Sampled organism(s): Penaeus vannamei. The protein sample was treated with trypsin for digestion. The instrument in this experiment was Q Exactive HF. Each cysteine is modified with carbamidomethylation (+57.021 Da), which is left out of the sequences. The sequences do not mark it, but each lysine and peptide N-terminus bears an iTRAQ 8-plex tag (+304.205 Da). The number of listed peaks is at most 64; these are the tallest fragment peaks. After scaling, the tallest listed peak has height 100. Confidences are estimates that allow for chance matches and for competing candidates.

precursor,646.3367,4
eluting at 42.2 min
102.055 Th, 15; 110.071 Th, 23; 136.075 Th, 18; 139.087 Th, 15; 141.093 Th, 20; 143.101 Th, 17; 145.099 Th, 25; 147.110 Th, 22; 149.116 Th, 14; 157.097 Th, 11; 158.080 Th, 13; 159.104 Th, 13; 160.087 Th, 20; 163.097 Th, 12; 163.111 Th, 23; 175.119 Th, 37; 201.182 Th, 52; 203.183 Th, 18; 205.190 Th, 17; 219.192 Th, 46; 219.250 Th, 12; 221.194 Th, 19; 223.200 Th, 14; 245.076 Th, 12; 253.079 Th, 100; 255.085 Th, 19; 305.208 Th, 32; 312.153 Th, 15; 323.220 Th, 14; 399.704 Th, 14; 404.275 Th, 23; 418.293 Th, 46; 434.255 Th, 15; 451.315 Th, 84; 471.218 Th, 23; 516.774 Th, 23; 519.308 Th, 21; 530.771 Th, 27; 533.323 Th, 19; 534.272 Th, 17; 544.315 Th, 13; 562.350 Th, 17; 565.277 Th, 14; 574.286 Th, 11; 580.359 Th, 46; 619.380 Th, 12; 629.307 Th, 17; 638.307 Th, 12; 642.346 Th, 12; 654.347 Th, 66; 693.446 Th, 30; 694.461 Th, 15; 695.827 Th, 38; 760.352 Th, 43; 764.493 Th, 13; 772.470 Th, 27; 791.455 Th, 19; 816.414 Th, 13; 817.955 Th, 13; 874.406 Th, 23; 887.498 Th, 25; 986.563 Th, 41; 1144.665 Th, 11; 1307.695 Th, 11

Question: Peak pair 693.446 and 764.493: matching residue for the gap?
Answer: The residue matching the gap of 71.047 is alanine (A), residue mass 71.037.

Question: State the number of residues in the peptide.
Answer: Length: 18 residues.

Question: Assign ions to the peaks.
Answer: 451.315 = y1 | 580.359 = y2 | 693.446 = y3 | 764.493 = y4 | 1307.695 = y9 | 654.347 = y9++ | 434.255 = b1 | 642.346 = b3 | 816.414 = b5 | 530.771 = b7++ | 574.286 = b8++ | 638.307 = b9++ | 695.827 = b10++ | 760.352 = b11++ | 874.406 = b13++ | 562.350 = y2-H2O | 399.704 = b5-H2O++ | 565.277 = b8-H2O++ | 629.307 = b9-H2O++ | 102.055 = E immonium | 110.071 = H immonium

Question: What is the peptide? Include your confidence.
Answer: EHASSPFSQDEIDAALEK
Est. probability: 0.99

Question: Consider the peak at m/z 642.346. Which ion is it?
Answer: m/z 642.346 is due to b3, that is, the first 3 residues (EHA), charge 1+.

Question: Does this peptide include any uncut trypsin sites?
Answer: Missed cleavages: none.

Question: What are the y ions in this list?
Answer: y1, y2, y3, y4 and y9.

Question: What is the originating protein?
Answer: DNA replication licensing factor MCM3 (C7M84_014359, A0A423STN1), residues 758 to 775.